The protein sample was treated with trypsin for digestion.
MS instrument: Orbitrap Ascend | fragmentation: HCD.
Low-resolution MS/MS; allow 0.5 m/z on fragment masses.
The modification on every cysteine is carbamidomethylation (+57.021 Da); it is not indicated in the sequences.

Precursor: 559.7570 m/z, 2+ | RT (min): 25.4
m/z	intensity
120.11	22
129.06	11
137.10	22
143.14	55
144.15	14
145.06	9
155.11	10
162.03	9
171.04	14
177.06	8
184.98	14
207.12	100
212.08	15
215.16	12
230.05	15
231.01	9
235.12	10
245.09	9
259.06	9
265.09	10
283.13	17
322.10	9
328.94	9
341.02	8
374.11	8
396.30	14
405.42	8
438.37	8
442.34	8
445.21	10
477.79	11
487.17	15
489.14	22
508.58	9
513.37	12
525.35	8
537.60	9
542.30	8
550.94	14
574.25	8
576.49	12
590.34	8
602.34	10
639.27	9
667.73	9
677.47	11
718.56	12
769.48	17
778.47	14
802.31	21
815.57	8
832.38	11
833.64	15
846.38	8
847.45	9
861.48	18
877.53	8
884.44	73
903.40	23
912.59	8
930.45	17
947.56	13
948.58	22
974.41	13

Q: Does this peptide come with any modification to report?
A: Yes, the peptide carries a heavy SILAC label on K9.

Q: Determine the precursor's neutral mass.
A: The expression (m/z − 1.00728) × 2 evaluates to 1117.499 Da.

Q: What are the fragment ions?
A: y1 (155.11), y2 (283.13), y3 (396.30), y4 (525.35), y6 (769.48), y7 (884.44), b2 (235.12), y1-18 (137.10), a2 (207.12), a3 (322.10), p-18^2+ (550.94), imm. F (120.11)

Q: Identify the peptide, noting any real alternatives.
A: SFDDEEIQK(+8) (99%)

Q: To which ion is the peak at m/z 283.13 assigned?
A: At m/z 283.13: y2, corresponding to the last 2 residues (QK), charge 1+.

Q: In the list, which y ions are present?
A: y1, y2, y3, y4, y6 and y7.